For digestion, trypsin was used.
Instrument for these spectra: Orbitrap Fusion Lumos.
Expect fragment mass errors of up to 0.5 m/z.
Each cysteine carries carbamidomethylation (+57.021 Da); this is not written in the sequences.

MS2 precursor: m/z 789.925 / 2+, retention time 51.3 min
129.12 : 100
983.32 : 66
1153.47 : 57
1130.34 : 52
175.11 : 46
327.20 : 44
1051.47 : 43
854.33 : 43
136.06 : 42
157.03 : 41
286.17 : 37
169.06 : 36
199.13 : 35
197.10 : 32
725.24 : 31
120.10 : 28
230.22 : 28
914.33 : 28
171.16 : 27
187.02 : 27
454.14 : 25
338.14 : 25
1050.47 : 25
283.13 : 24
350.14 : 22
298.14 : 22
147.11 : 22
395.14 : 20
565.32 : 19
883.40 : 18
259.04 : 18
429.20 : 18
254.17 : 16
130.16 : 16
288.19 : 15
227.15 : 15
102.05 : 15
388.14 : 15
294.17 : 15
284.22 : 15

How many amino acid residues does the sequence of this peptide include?
A total of 14 residues.

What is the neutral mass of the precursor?
1577.835 Da = 2 × (m/z − 1.00728).

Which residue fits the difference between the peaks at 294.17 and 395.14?
The observed gap, 100.97, agrees with the residue mass of threonine (T), 101.05.

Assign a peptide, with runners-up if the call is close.
VPTKPVTCMGLTFK
Confidence in the match: 0.99
Lower-ranked matches: none in contention

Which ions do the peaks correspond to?
147.11	y1 +K
294.17	y2 +F
395.14	y3 +T
565.32	y5 +GL
429.20	y7^2+ +CM
1153.47	y10 +PVT
197.10	b2 +VP
298.14	b3 +T
883.40	b8
129.12	y1-18
169.06	a2
120.10	imm. F